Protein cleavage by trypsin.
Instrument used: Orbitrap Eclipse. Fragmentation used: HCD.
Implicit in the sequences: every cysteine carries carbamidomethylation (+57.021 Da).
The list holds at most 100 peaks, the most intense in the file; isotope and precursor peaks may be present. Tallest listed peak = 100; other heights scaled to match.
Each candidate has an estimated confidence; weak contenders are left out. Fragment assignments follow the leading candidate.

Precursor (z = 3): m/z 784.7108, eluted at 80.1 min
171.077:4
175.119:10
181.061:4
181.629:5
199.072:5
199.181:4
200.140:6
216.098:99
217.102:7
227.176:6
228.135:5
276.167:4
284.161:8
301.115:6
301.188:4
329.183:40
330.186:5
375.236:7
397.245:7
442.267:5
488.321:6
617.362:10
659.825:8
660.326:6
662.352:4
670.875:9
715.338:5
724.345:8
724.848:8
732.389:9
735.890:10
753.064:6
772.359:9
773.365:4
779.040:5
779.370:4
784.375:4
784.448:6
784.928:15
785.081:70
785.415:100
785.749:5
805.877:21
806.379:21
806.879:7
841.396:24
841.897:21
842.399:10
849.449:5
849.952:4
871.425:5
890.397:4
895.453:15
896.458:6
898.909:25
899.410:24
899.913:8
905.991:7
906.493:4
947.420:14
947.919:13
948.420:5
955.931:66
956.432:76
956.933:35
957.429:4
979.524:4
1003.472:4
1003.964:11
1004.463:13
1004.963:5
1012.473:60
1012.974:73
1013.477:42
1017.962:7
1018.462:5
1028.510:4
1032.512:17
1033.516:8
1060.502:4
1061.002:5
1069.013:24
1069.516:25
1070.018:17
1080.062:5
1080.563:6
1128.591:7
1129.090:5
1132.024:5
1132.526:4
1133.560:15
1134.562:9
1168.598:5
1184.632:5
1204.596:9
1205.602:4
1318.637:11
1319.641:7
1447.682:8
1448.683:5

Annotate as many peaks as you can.
y1 +R (175.12), y2 +T (276.17), y3 +V (375.24), y4 +I (488.32), y5 +E (617.36), y6 +D (732.39), y7 +Y (895.45), y8 +H (1032.51), y9 +T (1133.56), y10 +A (1204.60), y11 +N (1318.64), y11 2+ (659.83), y12 +E (1447.68), y12 2+ (724.35), y13 2+ +Y (805.88), y14 2+ +A (841.40), y15 2+ +D (898.91), y16 2+ +N (955.93), y17 2+ +L (1012.47), y18 2+ +I (1069.01), b2 +TN (216.10), b3 +I (329.18), b4 +L (442.27), y12-H2O 2+ (715.34), y15-NH3 2+ (890.40), y16-NH3 2+ (947.42), y17-H2O 2+ (1003.47), y17-NH3 2+ (1003.96), y18-NH3 2+ (1060.50), b2-NH3 (199.07), a3 (301.19), p-NH3 3+ (779.04), int(IL-CO) (199.18), int(NI-CO) (200.14), int(IL) (227.18), int(NI) (228.14), int(NDA) (301.12), b2 isotope (217.10), b3 isotope (330.19), y11 2+ isotope (660.33), y12 2+ isotope (724.85), p-NH3 3+ isotope (779.37), y13 2+ isotope (806.38), y13 2+ 2nd isotope (806.88), y14 2+ isotope (841.90), y14 2+ 2nd isotope (842.40), y7 isotope (896.46), y15 2+ isotope (899.41), y15 2+ 2nd isotope (899.91), y16-NH3 2+ isotope (947.92), y16-NH3 2+ 2nd isotope (948.42), y16 2+ isotope (956.43), y16 2+ 2nd isotope (956.93), y16 2+ 3rd isotope (957.43), y17-NH3 2+ isotope (1004.46), y17-NH3 2+ 2nd isotope (1004.96), y17 2+ isotope (1012.97), y17 2+ 2nd isotope (1013.48), y8 isotope (1033.52), y18-NH3 2+ isotope (1061.00), y18 2+ isotope (1069.52), y18 2+ 2nd isotope (1070.02), y9 isotope (1134.56), y10 isotope (1205.60), y11 isotope (1319.64), y12 isotope (1448.68)

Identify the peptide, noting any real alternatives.
TNILNDAYENATHYDEIVTR [0.99]